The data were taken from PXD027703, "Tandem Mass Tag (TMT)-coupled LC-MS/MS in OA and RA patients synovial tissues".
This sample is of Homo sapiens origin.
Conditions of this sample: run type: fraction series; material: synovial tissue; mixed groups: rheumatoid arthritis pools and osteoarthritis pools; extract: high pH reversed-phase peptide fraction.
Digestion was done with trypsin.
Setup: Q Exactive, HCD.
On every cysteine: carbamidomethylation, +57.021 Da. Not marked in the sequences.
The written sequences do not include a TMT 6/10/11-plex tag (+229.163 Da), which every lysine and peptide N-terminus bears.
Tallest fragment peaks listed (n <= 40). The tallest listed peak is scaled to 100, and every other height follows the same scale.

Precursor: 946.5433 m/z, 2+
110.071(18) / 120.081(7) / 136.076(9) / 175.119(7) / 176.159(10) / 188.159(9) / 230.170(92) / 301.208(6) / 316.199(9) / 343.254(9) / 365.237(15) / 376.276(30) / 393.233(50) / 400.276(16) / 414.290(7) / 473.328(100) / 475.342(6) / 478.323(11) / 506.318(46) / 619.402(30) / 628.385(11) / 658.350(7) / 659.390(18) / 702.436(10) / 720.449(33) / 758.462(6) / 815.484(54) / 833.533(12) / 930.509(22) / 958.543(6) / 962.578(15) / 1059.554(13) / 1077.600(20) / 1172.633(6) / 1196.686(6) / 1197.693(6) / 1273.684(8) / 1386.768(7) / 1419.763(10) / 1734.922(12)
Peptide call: YILTIEN[Deamidated]GVGEPK
Confidence: 99%
Modifications: deamidation on N7
Chemical formula: C81[13C]8H144N16[15N]2O26
Monoisotopic mass: 1891.0708 Da
Intensity explained: 80%
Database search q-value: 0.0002
Protein: Titin (TTN, Q8WZ42)
Location: 28269-28281
Observed mass: 1891.072 Da
Assigned peaks:
mz,ion
136.076,Y immonium
230.170,cleaved tag
365.237,a1
376.276,y1
393.233,b1
473.328,y2
478.323,a2
506.318,b2
619.402,b3
659.390,y4
702.436,b4-H2O
720.449,b4
758.462,y5
815.484,y6
833.533,b5
930.509,y7
962.578,b6
1059.554,y8
1077.600,b7
1172.633,y9
1273.684,y10
1386.768,y11
1419.763,b11